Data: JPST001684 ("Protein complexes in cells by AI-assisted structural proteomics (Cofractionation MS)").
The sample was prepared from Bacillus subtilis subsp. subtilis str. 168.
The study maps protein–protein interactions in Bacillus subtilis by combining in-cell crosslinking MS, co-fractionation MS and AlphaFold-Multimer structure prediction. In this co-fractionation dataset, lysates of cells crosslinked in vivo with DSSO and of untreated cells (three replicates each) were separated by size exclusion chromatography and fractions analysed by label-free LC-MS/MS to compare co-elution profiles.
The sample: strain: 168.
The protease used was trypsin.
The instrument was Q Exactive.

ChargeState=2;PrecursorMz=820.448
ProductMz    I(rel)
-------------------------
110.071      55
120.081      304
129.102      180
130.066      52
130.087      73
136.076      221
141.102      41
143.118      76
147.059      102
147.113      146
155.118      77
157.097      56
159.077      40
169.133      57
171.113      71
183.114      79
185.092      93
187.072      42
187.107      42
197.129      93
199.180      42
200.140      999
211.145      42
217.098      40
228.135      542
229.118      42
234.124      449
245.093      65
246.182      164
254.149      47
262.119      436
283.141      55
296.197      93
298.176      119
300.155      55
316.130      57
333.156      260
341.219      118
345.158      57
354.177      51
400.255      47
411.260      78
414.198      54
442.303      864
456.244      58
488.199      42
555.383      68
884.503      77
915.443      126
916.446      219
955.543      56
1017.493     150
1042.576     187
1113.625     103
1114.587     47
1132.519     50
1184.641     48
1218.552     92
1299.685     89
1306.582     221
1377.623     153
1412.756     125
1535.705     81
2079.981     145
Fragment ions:
147.113 → y1
246.182 → y2
442.303 → y4
555.383 → y5
884.503 → y8
955.543 → y9
1042.576 → y10
1113.625 → y11
1184.641 → y12
1299.685 → y13
1412.756 → y14
228.135 → b2
341.219 → b3
456.244 → b4
129.102 → y1-H2O
130.087 → y1-NH3
200.140 → a2
159.077 → int. AS
169.133 → int. PV-CO
187.072 → int. DA
197.129 → int. PV
211.145 → int. IP
229.118 → int. LD
296.197 → int. PVV
300.155 → int. LDA
Top hit: NILDAASAEEAIPVVK (confidence 0.99)
Modifications: none
Share of listed intensity explained: 49%
Source protein: Transcriptional regulatory protein YvrH (yvrH, P94504)
Position in protein: 30-45
Organism: Bacillus subtilis
Neutral mass: 1638.881 Da
Order not shown by the fragments: N1-I2, E9-A11, P13-V14